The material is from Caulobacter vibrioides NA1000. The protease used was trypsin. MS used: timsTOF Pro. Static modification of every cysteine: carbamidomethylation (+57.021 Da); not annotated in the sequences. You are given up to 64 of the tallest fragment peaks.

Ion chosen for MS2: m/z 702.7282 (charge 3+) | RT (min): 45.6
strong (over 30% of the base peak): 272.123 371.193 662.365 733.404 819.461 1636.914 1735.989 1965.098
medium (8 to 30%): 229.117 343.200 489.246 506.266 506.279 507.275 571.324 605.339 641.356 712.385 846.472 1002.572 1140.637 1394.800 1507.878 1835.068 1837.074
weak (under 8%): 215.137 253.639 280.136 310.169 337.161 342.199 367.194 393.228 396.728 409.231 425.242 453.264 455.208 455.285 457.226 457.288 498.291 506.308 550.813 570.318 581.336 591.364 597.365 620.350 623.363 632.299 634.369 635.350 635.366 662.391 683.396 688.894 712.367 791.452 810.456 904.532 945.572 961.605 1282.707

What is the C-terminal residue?
Arginine (R).

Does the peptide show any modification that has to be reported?
No, none to report.

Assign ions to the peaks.
506.266 = y4, 253.639 = y4^2, 605.339 = y5, 662.365 = y6, 733.404 = y7, 846.472 = y8, 1002.572 = y10, 570.318 = y11^2, 641.356 = y13^2, 1394.800 = y14, 1507.878 = y15, 1636.914 = y16, 1735.989 = y17, 1835.068 = y18, 272.123 = b3, 371.193 = b4, 712.385 = b7, 489.246 = y4-17, 688.894 = y14-18^2, 810.456 = y16-17^2, 229.117 = internal EV, 337.161 = internal AAHG, 455.285 = internal VEIL, 457.226 = internal EVVE

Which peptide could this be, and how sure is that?
* AAEVVEILAAHGVIAGVPFSR 99%

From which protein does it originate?
Probable glycine dehydrogenase (decarboxylating) subunit 1 (gcvPA, B8H4V4), residues 391 to 411.

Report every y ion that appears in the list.
y4, y5, y6, y7, y8, y10, y11, y13, y14, y15, y16, y17 and y18.

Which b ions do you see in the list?
b3, b4 and b7.

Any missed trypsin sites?
Zero.